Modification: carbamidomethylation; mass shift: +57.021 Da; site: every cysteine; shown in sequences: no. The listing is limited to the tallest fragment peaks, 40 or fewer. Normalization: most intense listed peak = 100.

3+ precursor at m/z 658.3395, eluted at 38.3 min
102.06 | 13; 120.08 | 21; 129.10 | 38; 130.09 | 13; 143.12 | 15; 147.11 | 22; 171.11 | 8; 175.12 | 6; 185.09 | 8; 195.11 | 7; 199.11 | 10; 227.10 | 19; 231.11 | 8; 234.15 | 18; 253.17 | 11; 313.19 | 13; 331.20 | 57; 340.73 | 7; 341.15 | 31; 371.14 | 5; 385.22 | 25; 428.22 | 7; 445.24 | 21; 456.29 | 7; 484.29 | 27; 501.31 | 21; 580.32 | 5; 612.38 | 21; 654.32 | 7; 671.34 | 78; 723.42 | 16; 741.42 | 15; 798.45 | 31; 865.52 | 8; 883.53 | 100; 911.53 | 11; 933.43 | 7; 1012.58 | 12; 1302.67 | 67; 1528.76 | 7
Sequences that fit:
1. IRDVKEGIEFDPENPSK (prob. 99%)
Calculated monoisotopic mass: 1971.9902 Da | Precursor error: +3.3 ppm | Bond coverage: 12 of 16 | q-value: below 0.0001 | From protein: Phospho-sugar mutase (pgcA, A0A0B7H150) | Order not fixed by the main ion series: I1-D3, F10-D11, P12-E13
Assigned peaks: Imm-E at 102.06; Imm-F at 120.08; y1-H2O at 129.10; y1-NH3 at 130.09; int GI-CO at 143.12; y1 at 147.11; int GI at 171.11; int PS at 185.09; int PE-CO at 199.11; int PE at 227.10; y2 at 234.15; b2-NH3 at 253.17; y3-H2O at 313.19; y3 at 331.20; int PEN at 341.15; b3 at 385.22; y4-NH3 at 428.22; y4 at 445.24; b4 at 484.29; b5 at 612.38; y6-NH3 at 654.32; y6 at 671.34; b6-H2O at 723.42; b6 at 741.42; b7 at 798.45; b8 at 911.53; y8 at 933.43; b11 at 1302.67; b13 at 1528.76

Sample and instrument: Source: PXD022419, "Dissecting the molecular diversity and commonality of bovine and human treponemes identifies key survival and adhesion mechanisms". Experimental condition: material: cell pellet. Enzyme: trypsin. Instrument of acquisition: Q Exactive.